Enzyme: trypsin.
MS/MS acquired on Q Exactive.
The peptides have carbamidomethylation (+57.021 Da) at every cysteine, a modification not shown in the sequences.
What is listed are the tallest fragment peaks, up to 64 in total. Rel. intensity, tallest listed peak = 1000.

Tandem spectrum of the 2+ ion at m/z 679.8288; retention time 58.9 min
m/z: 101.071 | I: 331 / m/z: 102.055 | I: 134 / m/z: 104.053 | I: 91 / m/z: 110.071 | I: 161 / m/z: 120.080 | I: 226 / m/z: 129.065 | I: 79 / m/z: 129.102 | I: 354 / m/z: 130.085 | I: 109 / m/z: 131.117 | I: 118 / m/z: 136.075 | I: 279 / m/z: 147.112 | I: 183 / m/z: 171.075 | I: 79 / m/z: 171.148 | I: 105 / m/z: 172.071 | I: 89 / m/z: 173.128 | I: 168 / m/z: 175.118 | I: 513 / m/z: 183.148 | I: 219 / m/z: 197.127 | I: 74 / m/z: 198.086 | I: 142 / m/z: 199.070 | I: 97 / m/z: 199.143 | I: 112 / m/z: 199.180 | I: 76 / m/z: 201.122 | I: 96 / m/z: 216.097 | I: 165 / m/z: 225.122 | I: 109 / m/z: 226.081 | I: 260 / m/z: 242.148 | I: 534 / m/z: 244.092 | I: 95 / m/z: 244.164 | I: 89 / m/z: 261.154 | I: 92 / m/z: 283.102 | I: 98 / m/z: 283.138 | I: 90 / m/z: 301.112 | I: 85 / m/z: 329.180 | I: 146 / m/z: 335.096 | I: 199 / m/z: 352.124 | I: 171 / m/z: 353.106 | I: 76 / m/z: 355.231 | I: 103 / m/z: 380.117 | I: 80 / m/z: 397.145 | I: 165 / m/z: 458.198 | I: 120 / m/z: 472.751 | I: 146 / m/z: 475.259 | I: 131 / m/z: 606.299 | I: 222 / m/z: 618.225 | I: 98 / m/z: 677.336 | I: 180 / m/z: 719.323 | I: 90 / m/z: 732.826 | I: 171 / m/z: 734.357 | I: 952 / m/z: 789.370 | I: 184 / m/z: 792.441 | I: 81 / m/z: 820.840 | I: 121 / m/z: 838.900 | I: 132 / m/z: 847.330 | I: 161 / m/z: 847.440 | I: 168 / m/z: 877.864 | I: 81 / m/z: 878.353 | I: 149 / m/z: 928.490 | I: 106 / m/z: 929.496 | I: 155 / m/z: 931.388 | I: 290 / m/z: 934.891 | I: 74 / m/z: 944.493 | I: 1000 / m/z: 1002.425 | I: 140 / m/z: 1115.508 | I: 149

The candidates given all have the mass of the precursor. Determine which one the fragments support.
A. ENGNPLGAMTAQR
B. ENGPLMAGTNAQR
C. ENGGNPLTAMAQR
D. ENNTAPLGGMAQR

The answer is A, ENGNPLGAMTAQR. Count the b and y ions that match: 10 for A, 3 for B, 4 for C and 2 for D.

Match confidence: 0.99
Fragment assignments: 944.493 y9, 734.357 y7, 242.148 int LGA, 175.118 y1, 101.071 imm. Q, 226.081 b2-H2O, 606.299 y5, 677.336 y6, 847.440 y8, 216.097 a2, 397.145 b4-H2O, 472.751 y9++, 102.055 a1, 475.259 y4, 283.102 b3-H2O, 244.092 b2, 104.053 imm. M, 301.112 b3